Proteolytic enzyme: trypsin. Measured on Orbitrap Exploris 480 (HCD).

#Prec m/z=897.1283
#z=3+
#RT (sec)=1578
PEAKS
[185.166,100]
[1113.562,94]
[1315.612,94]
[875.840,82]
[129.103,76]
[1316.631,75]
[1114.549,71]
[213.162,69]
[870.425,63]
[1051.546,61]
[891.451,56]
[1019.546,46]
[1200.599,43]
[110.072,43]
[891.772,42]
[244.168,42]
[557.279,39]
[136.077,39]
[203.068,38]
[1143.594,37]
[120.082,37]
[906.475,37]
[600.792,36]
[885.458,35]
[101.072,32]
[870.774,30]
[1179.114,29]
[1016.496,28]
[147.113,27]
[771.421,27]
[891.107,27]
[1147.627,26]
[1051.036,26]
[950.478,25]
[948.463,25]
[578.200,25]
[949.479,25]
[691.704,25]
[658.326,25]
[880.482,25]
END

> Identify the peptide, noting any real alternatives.
IVVM[+15.9949]KDGFIQQVDSPMNLYNHPK
Match confidence: near certain
Also possible: none close

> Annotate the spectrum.
101.072 [imm. Q], 110.072 [imm. H], 120.082 [imm. F], 129.103 [y(1)-H2O], 136.077 [imm. Y], 147.113 [y(1)], 185.166 [a(2)], 203.068 [int DS], 213.162 [b(2)], 244.168 [y(2)], 557.279 [y(9)(2+)], 600.792 [y(10)(2+)], 658.326 [y(5)], 771.421 [y(6)], 885.458 [y(7)], 891.107 [parent-H2O(3+)], 891.451 [parent-NH3(3+)], 906.475 [b(8)], 1016.496 [y(8)], 1019.546 [b(9)], 1113.562 [y(9)], 1147.627 [b(10)], 1200.599 [y(10)], 1315.612 [y(11)]

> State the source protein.
ABC transporter (DEACI_4028, A0A8S0Y4S8), residues 204 to 226.

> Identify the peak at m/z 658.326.
The ion y(5) accounts for m/z 658.326: the last 5 residues (YNHPK), charge 1+.

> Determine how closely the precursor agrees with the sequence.
theoretical_mz=897.1207; error=+8.4 ppm.